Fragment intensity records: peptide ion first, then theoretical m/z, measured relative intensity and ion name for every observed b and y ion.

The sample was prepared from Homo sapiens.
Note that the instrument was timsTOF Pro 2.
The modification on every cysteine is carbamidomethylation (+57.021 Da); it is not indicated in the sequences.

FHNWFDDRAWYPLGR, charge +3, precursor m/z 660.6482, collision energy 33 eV
688.302   100 [b10^2+]
916.934   62 [y14^2+]
595.262   57 [b9^2+]
567.296   54 [y9^2+]
285.135   51 [b2]
848.405   48 [y13^2+]
442.277   43 [y4]
698.344   37 [y11^2+]
509.783   36 [y8^2+]
605.341   33 [y5]
624.810   30 [y10^2+]
732.325   30 [b5]
791.383   25 [y12^2+]
431.732   24 [y7^2+]
559.744   24 [b8^2+]
847.352   23 [b6]
862.457   20 [y7]
585.257   19 [b4]
399.178   12 [b3]
791.420   10 [y6]

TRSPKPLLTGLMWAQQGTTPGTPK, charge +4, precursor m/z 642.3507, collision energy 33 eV
600.335   100 [y6]
582.859   99 [b11^2+]
886.463   90 [y9]
390.740   80 [b7^2+]
447.282   70 [b8^2+]
758.385   66 [y14^2+]
648.379   64 [b12^2+]
1111.604   63 [y21^2+]
499.287   60 [y5]
758.404   60 [y8]
258.156   56 [b2]
776.937   56 [b14^2+]
526.317   53 [b10^2+]
893.557   41 [b8]
570.336   39 [b5]
507.764   37 [y10^2+]
402.235   33 [y4]
1111.591   30 [b21^2+]
780.473   19 [b7]
701.383   16 [y7]
1014.521   16 [y10]

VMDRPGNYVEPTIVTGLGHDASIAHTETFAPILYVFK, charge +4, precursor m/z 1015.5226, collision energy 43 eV
950.571   100 [y8]
736.864   90 [b13^2+]
1076.528   90 [b20^2+]
1244.647   82 [y23^2+]
1198.687   77 [y10]
1194.123   60 [y22^2+]
1161.536   58 [b10]
1472.720   53 [b13]
1012.030   52 [y18^2+]
1109.071   50 [y20^2+]
786.398   45 [b14^2+]
581.271   43 [b10^2+]
680.322   42 [b12^2+]
1080.560   38 [y19^2+]
1247.623   35 [b24^2+]
393.250   20 [y3]
879.534   20 [y7]
656.318   18 [b6]
1019.015   18 [b19^2+]

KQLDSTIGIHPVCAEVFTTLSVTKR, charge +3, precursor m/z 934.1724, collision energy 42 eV
854.459   100 [y15^2+]
825.419   85 [b15^2+]
756.398   76 [y13^2+]
1158.623   73 [y21^2+]
1151.678   68 [y10]
1064.583   67 [y19^2+]
956.541   61 [b9]
576.343   56 [y10^2+]
1216.136   56 [y22^2+]
572.304   46 [b5]
905.541   46 [y8]
645.364   45 [b12^2+]
1008.041   45 [y18^2+]
640.864   37 [y11^2+]
547.304   35 [b10^2+]
922.988   35 [y16^2+]
673.352   31 [b6]
503.330   30 [y4]
453.274   29 [y8^2+]
1049.536   28 [b19^2+]
1272.678   26 [y23^2+]
485.272   25 [b4]
703.446   24 [y6]
725.380   24 [b13^2+]
874.954   24 [b16^2+]
1093.600   15 [b10]
804.494   13 [y7]
257.161   12 [b2]
1052.610   12 [y9]
404.262   11 [y3]
590.362   11 [y5]
760.898   11 [b14^2+]

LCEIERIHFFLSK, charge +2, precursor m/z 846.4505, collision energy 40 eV
1051.535   100 [b8]
403.165   78 [b3]
274.122   55 [b2]
1047.610   45 [y8]
494.297   18 [y4]
1418.779   18 [y11]
347.229   17 [y3]

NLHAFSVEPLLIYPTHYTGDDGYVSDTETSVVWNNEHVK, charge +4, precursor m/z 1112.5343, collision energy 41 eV
606.312   100 [y10^2+]
1221.092   96 [b22^2+]
667.877   88 [b12^2+]
916.988   88 [b16^2+]
749.409   78 [b13^2+]
1475.660   78 [y26^2+]
583.299   73 [b5]
740.369   69 [y6]
463.728   65 [y7^2+]
1312.664   65 [y11]
926.448   47 [y7]
771.881   24 [y13^2+]
1308.080   24 [y23^2+]
1302.624   22 [b23^2+]